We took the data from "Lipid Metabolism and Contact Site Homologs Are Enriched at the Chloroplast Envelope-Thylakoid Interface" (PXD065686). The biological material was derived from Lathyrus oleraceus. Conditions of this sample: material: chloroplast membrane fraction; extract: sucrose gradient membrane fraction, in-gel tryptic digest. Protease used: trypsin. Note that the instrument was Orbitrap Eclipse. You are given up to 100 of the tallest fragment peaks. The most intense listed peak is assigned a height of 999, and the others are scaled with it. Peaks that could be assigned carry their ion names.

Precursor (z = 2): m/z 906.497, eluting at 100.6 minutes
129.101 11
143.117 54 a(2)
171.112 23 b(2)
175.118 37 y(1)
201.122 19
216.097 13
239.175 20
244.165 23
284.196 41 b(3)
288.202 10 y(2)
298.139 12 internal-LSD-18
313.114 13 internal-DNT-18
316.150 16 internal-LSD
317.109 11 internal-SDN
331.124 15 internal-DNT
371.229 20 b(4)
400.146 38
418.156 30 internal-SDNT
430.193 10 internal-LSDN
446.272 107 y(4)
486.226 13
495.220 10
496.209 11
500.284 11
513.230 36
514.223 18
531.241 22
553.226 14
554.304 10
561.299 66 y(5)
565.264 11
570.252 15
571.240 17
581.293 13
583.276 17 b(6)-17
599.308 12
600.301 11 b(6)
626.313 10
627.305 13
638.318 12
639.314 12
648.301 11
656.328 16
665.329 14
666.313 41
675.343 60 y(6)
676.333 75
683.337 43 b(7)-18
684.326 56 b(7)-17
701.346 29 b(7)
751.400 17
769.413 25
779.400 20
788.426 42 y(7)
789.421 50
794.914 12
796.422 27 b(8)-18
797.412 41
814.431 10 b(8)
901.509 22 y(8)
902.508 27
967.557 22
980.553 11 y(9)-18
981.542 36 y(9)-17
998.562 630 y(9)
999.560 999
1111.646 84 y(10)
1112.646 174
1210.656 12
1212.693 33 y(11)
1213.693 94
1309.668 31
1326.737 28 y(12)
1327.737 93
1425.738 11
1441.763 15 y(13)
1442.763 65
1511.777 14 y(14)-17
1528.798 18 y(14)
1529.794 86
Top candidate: GLLSDNTLPLLNDSALR (0.99)
PTMs: none
Theoretical neutral mass: 1810.9789 Da
Cleavages seen: 14 of 16
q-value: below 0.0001
Species: Pisum sativum
Observed mass: 1810.979 Da
Residues the ladder does not order: G1-L2, S14-A15